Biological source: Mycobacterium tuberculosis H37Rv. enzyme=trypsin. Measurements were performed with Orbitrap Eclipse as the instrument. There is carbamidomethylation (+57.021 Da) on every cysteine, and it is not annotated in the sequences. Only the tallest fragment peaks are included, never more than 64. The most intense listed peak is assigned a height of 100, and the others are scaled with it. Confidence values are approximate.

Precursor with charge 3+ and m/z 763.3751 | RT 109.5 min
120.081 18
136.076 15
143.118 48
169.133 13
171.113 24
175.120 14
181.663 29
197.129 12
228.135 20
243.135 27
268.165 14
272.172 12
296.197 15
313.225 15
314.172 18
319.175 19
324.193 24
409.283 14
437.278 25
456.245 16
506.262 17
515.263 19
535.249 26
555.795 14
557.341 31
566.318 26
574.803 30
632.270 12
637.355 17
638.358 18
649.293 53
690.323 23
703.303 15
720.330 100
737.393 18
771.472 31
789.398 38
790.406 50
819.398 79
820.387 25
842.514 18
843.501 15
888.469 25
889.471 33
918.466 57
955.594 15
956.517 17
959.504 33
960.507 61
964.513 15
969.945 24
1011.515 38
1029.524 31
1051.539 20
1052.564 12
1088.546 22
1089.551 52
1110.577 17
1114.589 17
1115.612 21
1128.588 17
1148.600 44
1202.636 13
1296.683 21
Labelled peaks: 120.081: imm. F | 136.076: imm. Y | 574.803: y12 2+ | 737.393: y7 | 889.471: y9-H2O | 964.513: y10 | 1051.539: y11 | 1148.600: y12
Candidates: {"SDYDGFTLAGIPSGGLFSGAEVK": "60%", "something unlisted": "40%"}
Neutral mass: 2287.103 Da